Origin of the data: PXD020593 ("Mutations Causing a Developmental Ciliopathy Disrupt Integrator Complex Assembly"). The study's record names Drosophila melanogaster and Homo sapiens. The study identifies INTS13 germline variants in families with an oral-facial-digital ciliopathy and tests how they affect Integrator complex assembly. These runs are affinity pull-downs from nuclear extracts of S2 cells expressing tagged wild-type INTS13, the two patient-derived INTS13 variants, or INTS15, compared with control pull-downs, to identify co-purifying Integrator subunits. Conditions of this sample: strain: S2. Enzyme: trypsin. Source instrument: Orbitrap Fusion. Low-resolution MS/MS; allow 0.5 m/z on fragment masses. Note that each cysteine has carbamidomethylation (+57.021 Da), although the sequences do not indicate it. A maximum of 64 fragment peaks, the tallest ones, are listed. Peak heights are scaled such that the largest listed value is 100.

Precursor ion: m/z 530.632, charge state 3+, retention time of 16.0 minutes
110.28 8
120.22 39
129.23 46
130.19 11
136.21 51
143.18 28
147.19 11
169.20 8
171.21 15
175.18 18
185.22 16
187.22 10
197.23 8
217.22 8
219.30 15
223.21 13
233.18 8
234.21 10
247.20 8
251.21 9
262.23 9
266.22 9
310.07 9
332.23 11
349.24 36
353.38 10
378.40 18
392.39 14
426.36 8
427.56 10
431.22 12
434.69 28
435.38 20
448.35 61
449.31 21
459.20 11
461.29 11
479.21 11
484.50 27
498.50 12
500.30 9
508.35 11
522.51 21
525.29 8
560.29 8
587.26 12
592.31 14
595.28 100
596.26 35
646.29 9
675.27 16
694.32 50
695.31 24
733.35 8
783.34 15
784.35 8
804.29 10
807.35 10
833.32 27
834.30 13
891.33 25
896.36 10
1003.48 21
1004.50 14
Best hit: YSAHKPVIVFVSSR
Probability: 99%
Modified residues: none | Formula: C74H116N20O19 | Share of listed intensity explained: 51% | Source protein: U5 small nuclear ribonucleoprotein 200 kDa helicase (Brr2, Q9VUV9) | Precursor neutral mass: 1588.874 Da
Fragment ions:
- immonium F, 120.22
- immonium Y, 136.21
- y1, 175.18
- b2, 251.21
- y2, 262.23
- y3, 349.24
- b7(2+), 392.39
- y4-17 or a4, 431.22
- y4, 448.35
- y4+i, 449.31
- b4, 459.20
- b9(2+), 498.50
- b5, 587.26
- y5, 595.28
- y5+i, 596.26
- y6, 694.32
- y6+i, 695.31
- b7, 783.34
- b7+i, 784.35
- y7, 807.35
- b8, 896.36
- y9, 1003.48
- y9+i, 1004.50